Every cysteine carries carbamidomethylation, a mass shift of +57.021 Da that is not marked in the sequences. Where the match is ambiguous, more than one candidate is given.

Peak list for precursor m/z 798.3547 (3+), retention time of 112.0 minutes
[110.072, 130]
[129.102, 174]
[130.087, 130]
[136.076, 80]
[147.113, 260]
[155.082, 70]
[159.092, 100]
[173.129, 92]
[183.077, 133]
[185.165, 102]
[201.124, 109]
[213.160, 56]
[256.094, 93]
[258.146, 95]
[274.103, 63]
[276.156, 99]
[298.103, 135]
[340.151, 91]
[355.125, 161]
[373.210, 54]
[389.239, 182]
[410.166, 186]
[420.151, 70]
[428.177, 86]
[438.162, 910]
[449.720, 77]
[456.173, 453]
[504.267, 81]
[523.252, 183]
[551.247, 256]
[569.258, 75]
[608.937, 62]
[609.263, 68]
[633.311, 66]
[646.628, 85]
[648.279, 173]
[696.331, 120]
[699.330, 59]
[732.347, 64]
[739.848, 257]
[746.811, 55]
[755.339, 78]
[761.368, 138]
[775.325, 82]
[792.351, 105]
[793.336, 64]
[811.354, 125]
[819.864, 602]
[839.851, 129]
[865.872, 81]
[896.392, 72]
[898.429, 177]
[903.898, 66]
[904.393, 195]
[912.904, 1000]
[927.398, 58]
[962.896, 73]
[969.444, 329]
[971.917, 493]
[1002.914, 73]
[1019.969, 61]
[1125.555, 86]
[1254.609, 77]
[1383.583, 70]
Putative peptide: [Gln->pyro-Glu]-QADGTIWCSHENLHQEDLEK [99%]
Formula: C101H149N29O37S; Calculated monoisotopic mass: 2392.0390 Da; Precursor error: +1.4 ppm; Cleavages seen: 17 of 19; Source protein: Carotenoid-cleaving dioxygenase, mitochondrial (BCO2, Q9BYV7); Location: 440-459; Protein's organism: Homo sapiens; Precursor neutral mass: 2392.042 Da
Peak annotations: 110.072 [imm. H]; 129.102 [y1-H2O]; 130.087 [y1-NH3]; 147.113 [y1]; 155.082 [a2]; 159.092 [imm. W]; 183.077 [b2]; 256.094 [int. DGT-H2O]; 258.146 [y2-H2O]; 274.103 [int. DGT]; 276.156 [y2]; 298.103 [b3]; 355.125 [b4]; 389.239 [y3]; 428.177 [a5]; 438.162 [b5-H2O]; 449.720 [y7++]; 456.173 [b5]; 504.267 [y4]; 551.247 [b6-H2O]; 569.258 [b6]; 633.311 [y5]; 696.331 [y11++]; 739.848 [y12++]; 755.339 [b7]; 761.368 [y6]; 792.351 [p-H2O+++]; 811.354 [y13-NH3++]; 819.864 [y13++]; 898.429 [y7]; 903.898 [y14-H2O++]; 904.393 [y14-NH3++]; 912.904 [y14++]; 969.444 [y15++]; 1002.914 [b17++]; 1019.969 [y16++]; 1125.555 [y9]; 1254.609 [y10]

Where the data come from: The origin of the sample is Homo sapiens. Experimental condition: method: Q Exactive, LC-MS/MS. Protein digestion was performed with trypsin. Dissociation method: HCD.